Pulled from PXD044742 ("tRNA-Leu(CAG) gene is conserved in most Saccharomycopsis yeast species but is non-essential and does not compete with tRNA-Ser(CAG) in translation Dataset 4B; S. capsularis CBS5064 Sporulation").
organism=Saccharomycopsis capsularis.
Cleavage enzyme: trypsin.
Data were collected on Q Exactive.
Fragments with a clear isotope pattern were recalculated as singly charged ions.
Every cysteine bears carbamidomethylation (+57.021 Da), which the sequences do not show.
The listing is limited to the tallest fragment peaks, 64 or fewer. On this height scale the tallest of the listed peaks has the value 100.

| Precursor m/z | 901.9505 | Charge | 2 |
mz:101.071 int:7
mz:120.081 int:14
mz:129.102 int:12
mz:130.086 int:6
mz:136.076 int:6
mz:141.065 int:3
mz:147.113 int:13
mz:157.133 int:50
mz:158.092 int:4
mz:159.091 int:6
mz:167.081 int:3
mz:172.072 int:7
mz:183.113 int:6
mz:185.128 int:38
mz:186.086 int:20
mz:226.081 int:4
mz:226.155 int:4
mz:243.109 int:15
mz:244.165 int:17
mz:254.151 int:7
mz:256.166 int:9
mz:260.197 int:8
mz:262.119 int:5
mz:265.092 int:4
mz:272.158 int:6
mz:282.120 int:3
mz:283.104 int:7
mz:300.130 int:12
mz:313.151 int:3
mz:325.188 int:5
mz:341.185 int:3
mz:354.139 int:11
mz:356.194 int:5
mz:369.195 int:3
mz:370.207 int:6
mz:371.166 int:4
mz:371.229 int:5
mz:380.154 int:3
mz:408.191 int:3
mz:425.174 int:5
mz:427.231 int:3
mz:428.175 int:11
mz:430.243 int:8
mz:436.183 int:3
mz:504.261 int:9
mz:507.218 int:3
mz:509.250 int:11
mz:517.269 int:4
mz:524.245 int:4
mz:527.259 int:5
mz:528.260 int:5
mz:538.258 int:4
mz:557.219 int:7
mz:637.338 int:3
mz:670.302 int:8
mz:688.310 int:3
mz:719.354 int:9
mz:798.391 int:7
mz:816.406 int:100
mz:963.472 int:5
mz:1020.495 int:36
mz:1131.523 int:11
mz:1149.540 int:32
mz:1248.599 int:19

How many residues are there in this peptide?
Residue count: 17.

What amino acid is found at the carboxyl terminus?
Lysine [K].

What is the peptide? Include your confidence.
AIANGQVEGFPSQDELK (confidence 0.99)

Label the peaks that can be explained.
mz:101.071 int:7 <Imm-Q>
mz:120.081 int:14 <Imm-F>
mz:129.102 int:12 <y1-H2O>
mz:130.086 int:6 <y1-NH3>
mz:136.076 int:6 <none>
mz:141.065 int:3 <none>
mz:147.113 int:13 <y1>
mz:157.133 int:50 <a2>
mz:158.092 int:4 <internal AN-CO>
mz:159.091 int:6 <none>
mz:167.081 int:3 <none>
mz:172.072 int:7 <internal NG>
mz:183.113 int:6 <none>
mz:185.128 int:38 <b2>
mz:186.086 int:20 <internal AN>
mz:226.081 int:4 <none>
mz:226.155 int:4 <none>
mz:243.109 int:15 <internal ANG>
mz:244.165 int:17 <none>
mz:254.151 int:7 <none>
mz:256.166 int:9 <b3>
mz:260.197 int:8 <y2>
mz:262.119 int:5 <none>
mz:265.092 int:4 <none>
mz:272.158 int:6 <none>
mz:282.120 int:3 <none>
mz:283.104 int:7 <none>
mz:300.130 int:12 <internal NGQ>
mz:313.151 int:3 <internal PSQ>
mz:325.188 int:5 <none>
mz:341.185 int:3 <none>
mz:354.139 int:11 <none>
mz:356.194 int:5 <internal IANG>
mz:369.195 int:3 <none>
mz:370.207 int:6 <b4>
mz:371.166 int:4 <internal ANGQ>
mz:371.229 int:5 <y3-H2O>
mz:380.154 int:3 <none>
mz:408.191 int:3 <none>
mz:425.174 int:5 <none>
mz:427.231 int:3 <b5>
mz:428.175 int:11 <internal PSQD>
mz:430.243 int:8 <none>
mz:436.183 int:3 <none>
mz:504.261 int:9 <y4>
mz:507.218 int:3 <none>
mz:509.250 int:11 <none>
mz:517.269 int:4 <none>
mz:524.245 int:4 <none>
mz:527.259 int:5 <none>
mz:528.260 int:5 <none>
mz:538.258 int:4 <b6-NH3>
mz:557.219 int:7 <internal PSQDE>
mz:637.338 int:3 <none>
mz:670.302 int:8 <internal PSQDEL>
mz:688.310 int:3 <none>
mz:719.354 int:9 <y6>
mz:798.391 int:7 <y7-H2O>
mz:816.406 int:100 <y7>
mz:963.472 int:5 <y8>
mz:1020.495 int:36 <y9>
mz:1131.523 int:11 <y10-H2O>
mz:1149.540 int:32 <y10>
mz:1248.599 int:19 <y11>